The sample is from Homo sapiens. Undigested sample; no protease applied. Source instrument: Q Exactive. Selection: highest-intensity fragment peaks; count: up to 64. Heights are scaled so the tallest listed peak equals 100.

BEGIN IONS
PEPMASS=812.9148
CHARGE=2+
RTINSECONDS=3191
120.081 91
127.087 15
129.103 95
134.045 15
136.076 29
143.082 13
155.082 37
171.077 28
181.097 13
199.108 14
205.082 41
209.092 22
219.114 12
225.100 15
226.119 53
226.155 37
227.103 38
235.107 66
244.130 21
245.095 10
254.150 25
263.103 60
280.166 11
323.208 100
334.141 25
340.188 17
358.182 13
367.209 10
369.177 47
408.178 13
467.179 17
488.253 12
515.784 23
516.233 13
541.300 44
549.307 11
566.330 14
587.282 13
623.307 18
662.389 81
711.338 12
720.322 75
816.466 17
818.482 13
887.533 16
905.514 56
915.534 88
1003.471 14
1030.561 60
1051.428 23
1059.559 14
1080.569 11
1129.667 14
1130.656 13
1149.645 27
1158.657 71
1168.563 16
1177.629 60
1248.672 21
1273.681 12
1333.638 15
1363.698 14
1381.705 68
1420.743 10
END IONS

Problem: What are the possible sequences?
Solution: DKPPKPELPGVDFAD 99%

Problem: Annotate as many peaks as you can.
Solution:
- 120.081: imm F
- 134.045: y1
- 205.082: y2
- 226.119: b2-18
- 227.103: b2-17
- 244.130: b2
- 254.150: int. PGV
- 323.208: int. KPP
- 334.141: y3-18
- 340.188: int. PEL
- 369.177: int. PGVD
- 467.179: y4
- 549.307: b5-17
- 566.330: b5
- 587.282: int. PGVDFA
- 662.389: int. PPKPEL
- 720.322: y7
- 905.514: b8
- 1130.656: a11
- 1158.657: b11
- 1273.681: b12
- 1363.698: y13-18
- 1381.705: y13
- 1420.743: b13